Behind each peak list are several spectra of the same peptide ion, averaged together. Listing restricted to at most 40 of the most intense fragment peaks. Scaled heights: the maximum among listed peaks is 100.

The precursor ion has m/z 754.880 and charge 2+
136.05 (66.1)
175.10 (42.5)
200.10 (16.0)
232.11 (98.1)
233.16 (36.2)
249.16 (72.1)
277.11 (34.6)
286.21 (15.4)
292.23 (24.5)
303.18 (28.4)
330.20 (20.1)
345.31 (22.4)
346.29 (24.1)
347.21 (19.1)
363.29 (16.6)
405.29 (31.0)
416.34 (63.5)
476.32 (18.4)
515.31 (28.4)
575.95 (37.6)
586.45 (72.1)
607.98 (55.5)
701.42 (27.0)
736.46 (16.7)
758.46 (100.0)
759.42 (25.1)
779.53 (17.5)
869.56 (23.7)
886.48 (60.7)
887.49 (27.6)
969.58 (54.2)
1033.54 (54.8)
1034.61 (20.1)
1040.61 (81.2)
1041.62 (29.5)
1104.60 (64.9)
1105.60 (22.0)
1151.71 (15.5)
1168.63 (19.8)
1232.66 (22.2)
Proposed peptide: IYQAM(ox)QGDAVLQR
How sure: secure, 99%
Close rivals: -
Elemental formula: C64H105N19O21S
Explained intensity: 60%
Residues the ladder does not order: I1-Y2
Annotation: 758.46: y7 | 249.16: a2 | 586.45: y5 | 136.05: imm Y | 1104.60: y10 | 416.34: y3 | 886.48: y8 | 1033.54: y9 | 175.10: y1 | 277.11: b2 | 405.29: b3 | 303.18: y2 | 515.31: y4 | 887.49: y8 isotope | 701.42: y6 | 759.42: y7 isotope | 869.56: y8-NH3 | 1232.66: y11 | 1105.60: y10 isotope | 1034.61: y9 isotope | 476.32: b4 | 286.21: y2-NH3

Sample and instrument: The material is from Zea mays. Tandem mass spectra were obtained by HCD. MS2 resolution: low (0.5 m/z tolerance).